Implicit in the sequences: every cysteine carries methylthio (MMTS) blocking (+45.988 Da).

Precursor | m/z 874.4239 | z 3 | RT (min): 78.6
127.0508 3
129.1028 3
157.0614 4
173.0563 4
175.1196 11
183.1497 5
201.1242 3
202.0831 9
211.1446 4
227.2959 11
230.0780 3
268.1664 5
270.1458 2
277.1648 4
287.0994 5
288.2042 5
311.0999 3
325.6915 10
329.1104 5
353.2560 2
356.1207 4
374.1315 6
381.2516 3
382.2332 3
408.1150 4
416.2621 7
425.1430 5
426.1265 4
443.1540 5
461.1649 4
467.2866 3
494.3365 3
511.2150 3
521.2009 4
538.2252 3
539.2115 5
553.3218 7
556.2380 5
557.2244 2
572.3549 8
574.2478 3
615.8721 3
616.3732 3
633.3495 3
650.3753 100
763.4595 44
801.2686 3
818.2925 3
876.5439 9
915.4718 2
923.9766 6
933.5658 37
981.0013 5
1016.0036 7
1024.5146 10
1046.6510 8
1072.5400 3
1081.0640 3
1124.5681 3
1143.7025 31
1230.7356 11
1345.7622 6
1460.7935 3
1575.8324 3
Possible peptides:
- GDNSSLSNTGNNDDSPLGILPHQIR [99%]
Calculated mass: 2620.2477 Da
Error: +0.8 ppm
Matched intensity: 86%
Backbone bonds with an ion: 20 of 24
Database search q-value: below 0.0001
Fragment matches:
m/z 173.0563: b2
m/z 175.1196: y1
m/z 183.1497: int. PL-CO
m/z 201.1242: int. SL
m/z 202.0831: int. NS
m/z 211.1446: int. PL
m/z 230.0780: int. DN
m/z 268.1664: int. PLG
m/z 277.1648: y4 2+
m/z 287.0994: b3
m/z 288.2042: y2
m/z 325.6915: y5 2+
m/z 356.1207: b4-H2O
m/z 374.1315: b4
m/z 381.2516: int. PLGI
m/z 382.2332: y6 2+
m/z 416.2621: y3
m/z 443.1540: b5-H2O
m/z 461.1649: b5
m/z 467.2866: y8 2+
m/z 494.3365: int. PLGIL
m/z 553.3218: y4
m/z 556.2380: b6-H2O
m/z 557.2244: b6-NH3
m/z 572.3549: y10 2+
m/z 574.2478: b6
m/z 615.8721: y11 2+
m/z 616.3732: y11 2+ 13C
m/z 633.3495: y5-NH3
m/z 650.3753: y5
m/z 763.4595: y6
m/z 876.5439: y7
m/z 915.4718: y17-NH3 2+
m/z 923.9766: y17 2+
m/z 933.5658: y8
m/z 981.0013: y18 2+
m/z 1016.0036: y19-NH3 2+
m/z 1024.5146: y19 2+
m/z 1046.6510: y9
m/z 1072.5400: y20-NH3 2+
m/z 1081.0640: y20 2+
m/z 1124.5681: y21 2+
m/z 1143.7025: y10
m/z 1230.7356: y11
m/z 1345.7622: y12
m/z 1460.7935: y13

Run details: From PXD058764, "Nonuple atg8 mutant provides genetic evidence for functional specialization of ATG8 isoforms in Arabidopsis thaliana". Sample from Arabidopsis thaliana. The study tests whether the nine ATG8 isoforms of Arabidopsis thaliana have specialised functions, using a nonuple atg8 mutant complemented with single isoforms. Proximity labelling proteomics (TurboID fused to ATG8A or ATG8H, with TurboID alone as control) in seedlings under nitrogen starvation or control medium identifies isoform-specific interactors. Experimental condition: strain: Col-0; material: seedlings, 7-day-old; extract: streptavidin pull-down of biotinylated proteins, on-bead trypsin digest. The digesting enzyme was trypsin. The instrument was Orbitrap Exploris 480, and the fragmentation method was HCD.